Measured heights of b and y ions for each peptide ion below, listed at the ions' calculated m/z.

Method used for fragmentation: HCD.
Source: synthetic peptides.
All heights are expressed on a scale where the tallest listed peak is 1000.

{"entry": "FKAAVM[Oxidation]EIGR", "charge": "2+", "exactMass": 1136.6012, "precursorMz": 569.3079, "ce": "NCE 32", "peaks": [[175.119,35,"y1"],[232.140,46,"y2"],[276.171,349,"b2"],[311.155,4,"y5(2+)"],[345.224,70,"y3"],[347.208,163,"b3"],[360.689,19,"y6(2+)"],[396.208,4,"y7(2+)"],[418.245,47,"b4"],[431.726,10,"y8(2+)"],[474.267,61,"y4"],[495.774,333,"y9(2+)"],[517.313,38,"b5"],[621.302,166,"y5"],[664.349,5,"b6"],[720.371,202,"y6"],[791.408,341,"y7"],[793.391,8,"b7"],[862.445,1000,"y8"],[906.475,8,"b8"]]}

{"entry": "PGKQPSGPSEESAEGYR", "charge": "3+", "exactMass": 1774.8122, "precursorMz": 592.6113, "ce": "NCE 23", "peaks": [[155.081,123,"b2"],[283.176,237,"b3"],[375.201,171,"b8(2+)"],[395.204,417,"y3"],[411.235,472,"b4"],[418.717,251,"b9(2+)"],[483.238,565,"b10(2+)"],[524.246,512,"y4"],[547.759,853,"b11(2+)"],[562.746,318,"y10(2+)"],[591.275,552,"b12(2+)"],[595.283,529,"y5"],[626.794,238,"b13(2+)"],[652.341,196,"b7"],[682.315,928,"y6"],[683.299,1000,"y13(2+)"],[691.315,421,"b14(2+)"],[811.358,619,"y7"],[811.376,619,"y15(2+)"],[839.887,344,"y16(2+)"],[940.401,192,"y8"],[1027.433,183,"y9"]]}

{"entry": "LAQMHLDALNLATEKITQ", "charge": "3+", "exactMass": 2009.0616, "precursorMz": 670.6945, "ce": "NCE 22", "peaks": [[147.076,272,"y1"],[185.128,80,"b2"],[248.124,208,"y2"],[360.200,67,"y6(2+)"],[489.303,60,"y4"],[509.282,78,"y9(2+)"],[554.284,845,"b10(2+)"],[581.286,71,"b5"],[610.826,722,"b11(2+)"],[618.346,392,"y5"],[646.345,324,"b12(2+)"],[719.393,1000,"y6"],[790.430,913,"y7"],[880.435,234,"b8"],[881.980,441,"b16(2+)"],[903.515,97,"y8"],[932.503,327,"b17(2+)"],[993.519,197,"b9"],[1017.557,101,"y9"],[1107.562,493,"b10"]]}

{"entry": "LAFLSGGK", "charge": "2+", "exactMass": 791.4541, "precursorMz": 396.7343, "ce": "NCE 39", "peaks": [[147.113,224,"y1"],[185.128,189,"b2"],[204.134,331,"y2"],[261.156,610,"y3"],[332.197,34,"b3"],[348.188,1000,"y4"],[461.272,268,"y5"],[608.340,146,"y6"],[646.356,13,"b7"],[679.377,81,"y7"]]}

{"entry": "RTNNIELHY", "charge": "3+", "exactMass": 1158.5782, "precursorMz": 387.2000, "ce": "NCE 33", "peaks": [[182.081,451,"y1"],[258.156,104,"b2"],[319.140,723,"y2"],[372.199,601,"b3"],[432.224,153,"y3"],[486.242,1000,"b4"],[561.267,222,"y4"]]}

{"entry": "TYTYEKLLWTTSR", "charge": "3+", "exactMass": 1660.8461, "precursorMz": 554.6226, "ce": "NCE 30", "peaks": [[175.119,51,"y1"],[262.151,43,"y2"],[265.118,408,"b2"],[325.666,18,"y5(2+)"],[363.199,164,"y3"],[366.166,41,"b3"],[464.246,442,"y4"],[502.798,123,"y8(2+)"],[567.319,128,"y9(2+)"],[648.851,255,"y10(2+)"],[650.326,631,"y5"],[650.335,631,"b10(2+)"],[658.272,16,"b5"],[699.375,1000,"y11(2+)"],[763.410,452,"y6"],[780.906,74,"y12(2+)"],[876.494,346,"y7"],[899.451,73,"b7"],[1004.589,133,"y8"],[1012.535,35,"b8"],[1133.631,121,"y9"]]}

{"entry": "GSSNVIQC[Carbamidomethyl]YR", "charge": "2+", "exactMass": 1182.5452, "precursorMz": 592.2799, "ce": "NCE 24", "peaks": [[145.061,29,"b2"],[175.119,58,"y1"],[232.093,4,"b3"],[338.182,57,"y2"],[346.136,57,"b4"],[370.181,13,"y5(2+)"],[419.716,15,"y6(2+)"],[445.204,259,"b5"],[476.737,37,"y7(2+)"],[498.213,213,"y3"],[520.253,84,"y8(2+)"],[558.288,77,"b6"],[563.769,9,"y9(2+)"],[626.271,607,"y4"],[686.347,28,"b7"],[739.356,1000,"y5"],[838.424,162,"y6"],[846.377,13,"b8"],[952.467,69,"y7"],[1009.441,11,"b9"],[1039.499,32,"y8"]]}

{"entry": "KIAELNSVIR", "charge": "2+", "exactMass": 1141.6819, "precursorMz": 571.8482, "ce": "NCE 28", "peaks": [[175.119,63,"y1"],[242.186,118,"b2"],[288.203,16,"y2"],[313.223,38,"b3"],[387.271,8,"y3"],[442.266,31,"b4"],[474.303,39,"y4"],[507.801,21,"y9(2+)"],[555.350,28,"b5"],[588.346,123,"y5"],[701.430,152,"y6"],[830.473,170,"y7"],[855.493,17,"b8"],[901.510,1000,"y8"],[968.578,22,"b9"],[1014.594,358,"y9"]]}

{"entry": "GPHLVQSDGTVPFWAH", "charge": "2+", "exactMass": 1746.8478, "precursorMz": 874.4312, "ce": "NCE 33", "peaks": [[155.081,21,"b2"],[156.077,1000,"y1"],[227.114,445,"y2"],[292.140,632,"b3"],[405.224,455,"b4"],[413.193,259,"y3"],[446.220,50,"b9(2+)"],[504.293,331,"b5"],[546.278,18,"b11(2+)"],[560.262,58,"y4"],[632.352,132,"b6"],[657.314,855,"y5"],[719.383,23,"b7"],[756.383,59,"y6"],[797.394,61,"y14(2+)"],[834.410,65,"b8"],[857.430,35,"y7"],[891.432,30,"b9"],[914.452,78,"y8"],[992.480,128,"b10"],[1029.479,30,"y9"],[1091.548,259,"b11"],[1116.511,79,"y10"],[1244.569,56,"y11"],[1335.669,88,"b13"],[1343.638,96,"y12"],[1456.722,43,"y13"],[1521.749,31,"b14"],[1592.786,60,"b15"],[1593.781,44,"y14"]]}

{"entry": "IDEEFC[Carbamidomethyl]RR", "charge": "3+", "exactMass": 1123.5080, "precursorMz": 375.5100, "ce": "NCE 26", "peaks": [[175.119,25,"y1"],[229.118,17,"b2"],[246.129,3,"y3(2+)"],[319.663,51,"y4(2+)"],[331.220,1,"y2"],[384.185,70,"y5(2+)"],[448.706,330,"y6(2+)"],[475.705,8,"b7(2+)"],[491.251,3,"y3"],[506.219,1000,"y7(2+)"],[638.319,4,"y4"]]}

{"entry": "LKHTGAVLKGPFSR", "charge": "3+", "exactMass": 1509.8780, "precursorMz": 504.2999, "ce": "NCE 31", "peaks": [[175.119,166,"y1"],[242.186,256,"b2"],[253.640,50,"y4(2+)"],[262.151,41,"y2"],[282.150,70,"y5(2+)"],[346.198,143,"y6(2+)"],[354.214,39,"b7(2+)"],[379.245,32,"b3"],[402.740,40,"y7(2+)"],[409.219,64,"y3"],[410.756,46,"b8(2+)"],[474.803,41,"b9(2+)"],[480.293,25,"b4"],[487.793,34,"y9(2+)"],[503.314,28,"b10(2+)"],[506.272,204,"y4"],[516.303,93,"y10(2+)"],[563.294,874,"y5"],[566.827,337,"y11(2+)"],[635.357,1000,"y12(2+)"],[691.389,262,"y6"],[699.404,69,"y13(2+)"],[707.420,140,"b7"],[804.473,125,"y7"],[820.504,114,"b8"],[903.541,22,"y8"],[1031.600,77,"y10"],[1132.647,39,"y11"]]}

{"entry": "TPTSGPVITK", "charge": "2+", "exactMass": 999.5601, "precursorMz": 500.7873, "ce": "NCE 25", "peaks": [[147.113,49,"y1"],[199.108,273,"b2"],[248.160,112,"y2"],[300.155,40,"b3"],[307.697,5,"y6(2+)"],[351.213,8,"y7(2+)"],[361.245,53,"y3"],[387.187,40,"b4"],[401.737,110,"y8(2+)"],[444.209,20,"b5"],[450.263,1000,"y9(2+)"],[557.366,59,"y5"],[614.387,217,"y6"],[640.330,35,"b7"],[701.419,287,"y7"],[753.414,61,"b8"],[802.467,495,"y8"],[854.462,20,"b9"],[899.520,52,"y9"]]}